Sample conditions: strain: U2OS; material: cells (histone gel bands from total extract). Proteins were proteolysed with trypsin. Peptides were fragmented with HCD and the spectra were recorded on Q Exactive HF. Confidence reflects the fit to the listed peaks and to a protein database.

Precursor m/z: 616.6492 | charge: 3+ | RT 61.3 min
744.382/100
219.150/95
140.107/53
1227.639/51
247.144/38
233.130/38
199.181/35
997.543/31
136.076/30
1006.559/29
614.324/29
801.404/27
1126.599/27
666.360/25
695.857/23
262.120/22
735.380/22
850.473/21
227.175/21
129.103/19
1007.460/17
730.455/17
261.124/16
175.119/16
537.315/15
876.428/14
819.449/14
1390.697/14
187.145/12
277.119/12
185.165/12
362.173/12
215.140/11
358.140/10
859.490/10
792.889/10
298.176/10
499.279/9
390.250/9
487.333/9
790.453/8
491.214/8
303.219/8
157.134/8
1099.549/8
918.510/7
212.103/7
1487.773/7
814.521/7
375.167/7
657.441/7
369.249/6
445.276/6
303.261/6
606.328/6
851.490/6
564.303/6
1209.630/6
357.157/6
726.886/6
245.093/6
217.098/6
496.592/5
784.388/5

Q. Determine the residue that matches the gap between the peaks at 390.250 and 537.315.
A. Spacing 147.065 -> phenylalanine (F), residue mass 147.068.

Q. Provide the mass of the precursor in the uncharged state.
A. Take the m/z, subtract 1.00728, multiply what remains by 3, and you get 1846.926 Da.

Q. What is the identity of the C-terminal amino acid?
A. K, lysine.

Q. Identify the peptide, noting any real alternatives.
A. VFNPYTEFK(prop)EFSRK [90%]

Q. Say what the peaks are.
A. y1-H2O at 129.103, imm(Y) at 136.076, internal NP at 212.103, a2 at 219.150, internal PY-CO at 233.130, b2 at 247.144, internal PY at 261.124, internal FN at 262.120, internal EF at 277.119, y2 at 303.219, internal PYT at 362.173, internal NPY at 375.167, y3 at 390.250, internal PYTE at 491.214, y11^3 at 496.592, y7^2 at 499.279, y4 at 537.315, y9^2 at 614.324, y5 at 666.360, y10^2 at 695.857, y11-H2O^2 at 735.380, y11^2 at 744.382, y12-NH3^2 at 792.889, y12^2 at 801.404, y6 at 850.473, y7 at 997.543, y8 at 1126.599, y9-H2O at 1209.630, y9 at 1227.639, y10 at 1390.697, y11 at 1487.773